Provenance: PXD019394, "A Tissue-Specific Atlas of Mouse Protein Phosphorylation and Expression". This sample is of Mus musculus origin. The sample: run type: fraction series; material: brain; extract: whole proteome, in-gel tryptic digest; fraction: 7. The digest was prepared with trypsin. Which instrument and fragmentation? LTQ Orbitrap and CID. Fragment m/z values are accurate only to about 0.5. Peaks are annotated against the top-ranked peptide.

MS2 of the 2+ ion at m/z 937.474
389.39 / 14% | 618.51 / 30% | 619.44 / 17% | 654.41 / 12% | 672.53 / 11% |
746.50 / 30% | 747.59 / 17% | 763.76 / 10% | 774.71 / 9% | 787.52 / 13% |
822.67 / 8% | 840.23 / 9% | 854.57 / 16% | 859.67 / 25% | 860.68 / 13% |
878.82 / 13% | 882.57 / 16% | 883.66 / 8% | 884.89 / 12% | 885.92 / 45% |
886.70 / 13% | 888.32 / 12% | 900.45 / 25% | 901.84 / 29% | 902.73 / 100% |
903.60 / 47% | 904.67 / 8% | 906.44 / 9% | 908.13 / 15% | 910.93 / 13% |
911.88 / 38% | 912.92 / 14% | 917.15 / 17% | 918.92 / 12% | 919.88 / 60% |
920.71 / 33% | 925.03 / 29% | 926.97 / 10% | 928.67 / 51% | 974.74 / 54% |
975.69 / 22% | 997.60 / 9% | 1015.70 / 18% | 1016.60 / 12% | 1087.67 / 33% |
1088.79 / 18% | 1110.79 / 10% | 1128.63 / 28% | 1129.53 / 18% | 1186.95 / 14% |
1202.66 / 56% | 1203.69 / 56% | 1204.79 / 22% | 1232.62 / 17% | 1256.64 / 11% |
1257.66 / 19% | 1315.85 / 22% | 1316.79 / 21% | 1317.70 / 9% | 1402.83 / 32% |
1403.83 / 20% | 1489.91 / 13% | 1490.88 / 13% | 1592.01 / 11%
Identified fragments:
| m/z | ion |
|---|---|
| 389.39 | y3 |
| 618.51 | y5 |
| 746.50 | y6 |
| 859.67 | y7 |
| 974.74 | y8 |
| 1087.67 | y9 |
| 1202.66 | y10 |
| 1315.85 | y11 |
| 1402.83 | y12 |
| 1489.91 | y13 |
| 672.53 | b7 |
| 787.52 | b8 |
| 900.45 | b9 |
| 1015.70 | b10 |
| 1128.63 | b11 |
| 1256.64 | b12 |
| 654.41 | b7-H2O |
| 882.57 | b9-H2O |
| 997.60 | b10-H2O |
| 928.67 | parent-H2O++ |
| 747.59 | y6 isotope |
| 883.66 | b9-H2O isotope |
| 975.69 | y8 isotope |
| 1016.60 | b10 isotope |
| 1088.79 | y9 isotope |
| 1129.53 | b11 isotope |
| 1316.79 | y11 isotope |
| 1403.83 | y12 isotope |
| 1490.88 | y13 isotope |
Best candidate: GPETSSLDLDIQTQLEK [near certain]
Modifications: none
Theoretical neutral mass: 1872.9317 Da
Bonds covered: 10 of 16
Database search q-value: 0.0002
Protein: PEX5-related protein (Pex5l, Q8C437)
Measured neutral mass: 1872.933 Da